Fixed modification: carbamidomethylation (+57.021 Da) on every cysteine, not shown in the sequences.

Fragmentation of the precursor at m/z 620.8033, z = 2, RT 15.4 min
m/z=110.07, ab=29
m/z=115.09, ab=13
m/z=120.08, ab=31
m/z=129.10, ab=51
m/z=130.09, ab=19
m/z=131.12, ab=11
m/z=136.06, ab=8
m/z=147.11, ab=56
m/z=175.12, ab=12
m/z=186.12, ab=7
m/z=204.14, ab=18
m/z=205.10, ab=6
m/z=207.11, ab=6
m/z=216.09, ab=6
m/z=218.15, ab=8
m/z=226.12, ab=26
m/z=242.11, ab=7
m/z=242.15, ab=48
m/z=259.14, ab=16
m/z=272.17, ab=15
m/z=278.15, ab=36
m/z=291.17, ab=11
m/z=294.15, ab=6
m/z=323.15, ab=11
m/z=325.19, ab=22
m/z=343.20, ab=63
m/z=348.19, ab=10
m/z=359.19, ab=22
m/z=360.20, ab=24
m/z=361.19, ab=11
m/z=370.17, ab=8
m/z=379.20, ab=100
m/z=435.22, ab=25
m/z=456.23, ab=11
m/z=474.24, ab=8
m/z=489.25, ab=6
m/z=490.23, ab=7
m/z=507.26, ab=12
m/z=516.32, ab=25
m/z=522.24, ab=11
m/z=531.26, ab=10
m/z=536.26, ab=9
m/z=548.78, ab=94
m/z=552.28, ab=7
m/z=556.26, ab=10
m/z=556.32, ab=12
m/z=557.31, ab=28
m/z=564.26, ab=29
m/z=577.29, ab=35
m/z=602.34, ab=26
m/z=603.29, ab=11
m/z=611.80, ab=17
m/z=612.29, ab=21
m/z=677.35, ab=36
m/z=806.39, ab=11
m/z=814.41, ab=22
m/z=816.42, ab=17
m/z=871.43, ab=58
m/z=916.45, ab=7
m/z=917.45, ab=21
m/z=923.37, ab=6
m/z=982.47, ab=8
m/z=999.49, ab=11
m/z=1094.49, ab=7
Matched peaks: imm(H) 110.07, y1-H2O 129.10, y1-NH3 130.09, y1 147.11, y2-H2O 186.12, y2 204.14, b3 242.11, y3 291.17, internal QGH 323.15, y4 348.19, b4 370.17, y5 435.22, y11²⁺ 548.78, y12²⁺ 577.29, precursor-H2O²⁺ 611.80, precursor-NH3²⁺ 612.29, b8 806.39, y8 814.41, y9 871.43, y10-NH3 982.47, y10 999.49, b12 1094.49
Possible peptides:
#1 SGPQGHLESGSGK (99%)
Modified residues: none; Molecular formula: C50H81N17O20; Theoretical neutral mass: 1239.5844 Da; Matched intensity: 40%; Organism: Homo sapiens; Precursor neutral mass: 1239.592 Da

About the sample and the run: This sample is of Homo sapiens origin. Method used for fragmentation: HCD.